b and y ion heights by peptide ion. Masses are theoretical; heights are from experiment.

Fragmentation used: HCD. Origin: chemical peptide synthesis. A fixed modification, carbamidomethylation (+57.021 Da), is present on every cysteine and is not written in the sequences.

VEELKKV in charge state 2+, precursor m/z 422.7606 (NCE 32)
118.086|52 (y1), 229.118|78 (b2), 246.181|54 (y2), 358.161|22 (b3)
364.221|29 (b6²⁺), 373.226|23 (y6²⁺), 374.276|39 (y3), 487.360|22 (y4)
616.403|65 (y5), 727.435|26 (b6), 745.445|100 (y6)

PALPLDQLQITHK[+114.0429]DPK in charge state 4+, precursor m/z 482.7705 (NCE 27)
147.113|5 (y1), 169.097|10 (b2), 244.166|100 (y2), 282.181|30 (b3)
359.193|1 (y3), 379.234|58 (b4), 398.559|1 (y9³⁺), 420.222|3 (y6²⁺)
476.764|10 (y7²⁺), 492.318|29 (b5), 540.793|18 (y8²⁺), 562.305|1 (b14³⁺)
597.336|34 (y9²⁺), 601.330|3 (y4), 607.345|13 (b6), 661.365|12 (y10²⁺)
718.878|18 (y11²⁺), 735.404|15 (b7), 738.389|5 (y5), 839.437|9 (y6)
848.488|1 (b8), 952.521|7 (y7), 1080.580|2 (y8)

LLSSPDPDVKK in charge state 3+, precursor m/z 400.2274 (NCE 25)
147.113|6 (y1), 187.642|2 (y3²⁺), 227.175|20 (b2), 275.208|4 (y2)
293.682|32 (y5²⁺), 314.207|2 (b3), 374.276|8 (y3), 399.721|100 (y7²⁺)
401.239|3 (b4), 443.237|16 (y8²⁺), 486.753|15 (y9²⁺), 489.303|4 (y4)
543.295|6 (y10²⁺), 586.356|38 (y5), 613.319|1 (b6), 701.383|5 (y6)
798.436|20 (y7), 885.468|2 (y8), 972.500|1 (y9)

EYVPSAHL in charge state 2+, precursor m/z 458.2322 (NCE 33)
132.102|31 (y1), 262.645|40 (y5²⁺), 269.161|42 (y2), 293.113|27 (b2)
340.198|8 (y3), 427.230|20 (y4), 524.283|100 (y5), 623.351|16 (y6)

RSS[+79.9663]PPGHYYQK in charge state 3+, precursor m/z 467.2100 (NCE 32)
147.113|39 (y1), 244.140|31 (b2), 275.171|12 (y2), 369.682|24 (y5²⁺)
400.166|100 (b7²⁺), 411.139|17 (b3), 438.235|21 (y3), 446.719|26 (y7²⁺)
481.698|54 (b8²⁺), 495.246|44 (y8²⁺), 563.229|18 (b9²⁺), 601.298|38 (y4)
627.259|8 (b10²⁺), 662.266|22 (b6), 738.357|15 (y5), 795.378|25 (y6)
799.325|27 (b7), 892.431|25 (y7), 962.388|5 (b8)

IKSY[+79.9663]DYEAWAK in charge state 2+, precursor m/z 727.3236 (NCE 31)
147.113|29 (y1), 218.150|44 (y2), 242.186|26 (b2), 329.218|5 (b3)
404.229|30 (y3), 475.266|28 (y4), 490.194|1 (b7²⁺), 525.713|3 (b8²⁺)
572.248|2 (b4), 604.309|9 (y5), 606.734|3 (y9²⁺), 618.752|2 (b9²⁺)
670.782|100 (y10²⁺), 687.275|9 (b5), 767.372|18 (y6), 850.338|4 (b6)
882.399|8 (y7), 979.381|7 (b7), 1050.418|26 (b8), 1125.429|12 (y8)
1212.461|96 (y9), 1236.497|8 (b9), 1307.534|5 (b10), 1340.556|3 (y10)